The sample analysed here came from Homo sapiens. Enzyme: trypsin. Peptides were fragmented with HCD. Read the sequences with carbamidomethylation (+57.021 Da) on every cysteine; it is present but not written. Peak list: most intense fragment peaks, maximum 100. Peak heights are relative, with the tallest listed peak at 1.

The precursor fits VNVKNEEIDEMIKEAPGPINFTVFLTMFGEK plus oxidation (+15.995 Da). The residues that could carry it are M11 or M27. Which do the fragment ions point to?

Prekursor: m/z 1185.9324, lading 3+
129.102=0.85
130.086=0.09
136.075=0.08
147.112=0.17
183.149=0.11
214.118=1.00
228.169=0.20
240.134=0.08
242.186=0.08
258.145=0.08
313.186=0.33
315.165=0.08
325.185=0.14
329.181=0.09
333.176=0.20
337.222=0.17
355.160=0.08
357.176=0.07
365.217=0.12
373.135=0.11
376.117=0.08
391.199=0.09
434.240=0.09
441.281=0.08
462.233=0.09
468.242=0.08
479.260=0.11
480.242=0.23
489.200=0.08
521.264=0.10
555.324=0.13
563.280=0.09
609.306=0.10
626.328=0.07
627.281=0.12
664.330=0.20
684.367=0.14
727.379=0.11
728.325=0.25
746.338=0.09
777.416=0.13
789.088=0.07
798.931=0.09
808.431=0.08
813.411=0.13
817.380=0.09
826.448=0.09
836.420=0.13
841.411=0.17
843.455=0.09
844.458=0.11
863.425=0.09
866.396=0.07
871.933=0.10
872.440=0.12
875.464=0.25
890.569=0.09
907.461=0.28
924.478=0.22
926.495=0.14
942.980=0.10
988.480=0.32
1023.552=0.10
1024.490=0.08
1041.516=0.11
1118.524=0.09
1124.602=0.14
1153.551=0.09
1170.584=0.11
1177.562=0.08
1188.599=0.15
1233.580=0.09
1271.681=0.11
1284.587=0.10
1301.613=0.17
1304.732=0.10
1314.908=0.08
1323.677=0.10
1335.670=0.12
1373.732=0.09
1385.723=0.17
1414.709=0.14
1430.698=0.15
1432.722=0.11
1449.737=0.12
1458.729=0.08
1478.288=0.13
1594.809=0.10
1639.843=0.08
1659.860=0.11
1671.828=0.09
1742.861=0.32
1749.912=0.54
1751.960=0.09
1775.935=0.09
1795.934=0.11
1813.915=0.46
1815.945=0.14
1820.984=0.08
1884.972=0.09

The peptide is VNVKNEEIDEMIKEAPGPINFTVFLTM[Oxidation]FGEK; the site is M27. The modification must be on M27, not on M11, to fit y8 at 988.480, b15 at 1742.861 and y16 at 1813.915.

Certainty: confident, 99%
Peak assignments: y1 = 147.112; y3 = 333.176; y4 = 480.242; y5 = 627.281; y6 = 728.325; y7 = 841.411; y8 = 988.480; y10 = 1188.599; y11 = 1335.670; y14 = 1659.860; y16 = 1813.915; y16++ = 907.461; y17 = 1884.972; y17++ = 942.980; b2 = 214.118; b3 = 313.186; b4 = 441.281; b5 = 555.324; b6 = 684.367; b7 = 813.411; b8 = 926.495; b9 = 1041.516; b9++ = 521.264; b11 = 1301.613; b14 = 1671.828; b14++ = 836.420; b15 = 1742.861; b15++ = 871.933; y1-H2O = 129.102; y1-NH3 = 130.086; y2-H2O = 258.145; y3-H2O = 315.165; y4-H2O = 462.233; y5-CH4SO = 563.280; y6-CH4SO = 664.330; y7-CH4SO = 777.416; y8-CH4SO = 924.478; y9-CH4SO = 1023.552; y10-CH4SO = 1124.602; y16-CH4SO = 1749.912; y16-CH4SO++ = 875.464; b9-NH3 = 1024.490; b11-NH3 = 1284.587; b15-NH3++ = 863.425; int VK = 228.169; int IK = 242.186; int PIN = 325.185; int KEA = 329.181; int EAPG = 355.160; int PGPI = 365.217; int NEE = 373.135; int DEM = 376.117; int PGPIN = 479.260; int IDEM = 489.200; int PGPINF = 626.328; b15++ isotope = 872.440